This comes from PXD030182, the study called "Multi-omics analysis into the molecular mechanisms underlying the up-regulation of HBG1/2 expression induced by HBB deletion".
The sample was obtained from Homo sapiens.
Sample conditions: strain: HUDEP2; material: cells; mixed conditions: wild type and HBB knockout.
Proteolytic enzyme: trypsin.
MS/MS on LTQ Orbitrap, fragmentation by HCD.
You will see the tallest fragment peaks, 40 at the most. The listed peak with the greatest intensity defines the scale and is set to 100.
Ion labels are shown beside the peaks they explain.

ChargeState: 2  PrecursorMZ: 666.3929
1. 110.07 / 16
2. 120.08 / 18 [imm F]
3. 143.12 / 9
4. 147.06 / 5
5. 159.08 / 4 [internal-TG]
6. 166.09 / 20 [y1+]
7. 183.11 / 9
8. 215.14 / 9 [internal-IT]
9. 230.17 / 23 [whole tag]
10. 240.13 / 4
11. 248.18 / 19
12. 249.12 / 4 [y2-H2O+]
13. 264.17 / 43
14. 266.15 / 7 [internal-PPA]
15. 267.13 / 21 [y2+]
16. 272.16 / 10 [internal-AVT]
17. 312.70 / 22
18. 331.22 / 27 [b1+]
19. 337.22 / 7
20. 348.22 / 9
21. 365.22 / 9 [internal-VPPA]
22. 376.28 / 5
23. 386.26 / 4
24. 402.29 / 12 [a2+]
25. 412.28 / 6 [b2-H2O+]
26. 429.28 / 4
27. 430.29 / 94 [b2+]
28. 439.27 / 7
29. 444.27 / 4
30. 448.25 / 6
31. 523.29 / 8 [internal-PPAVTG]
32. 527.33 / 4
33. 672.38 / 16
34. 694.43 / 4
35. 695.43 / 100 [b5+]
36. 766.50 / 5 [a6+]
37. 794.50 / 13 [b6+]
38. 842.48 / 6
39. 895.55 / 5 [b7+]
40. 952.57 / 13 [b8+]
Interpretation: (tmt)-TVPPAVTGITF [very high]
Bond coverage: 8 of 10
Source protein: Fructose-bisphosphate aldolase A (ALDOA, P04075)
Location: 260-270
Species: Homo sapiens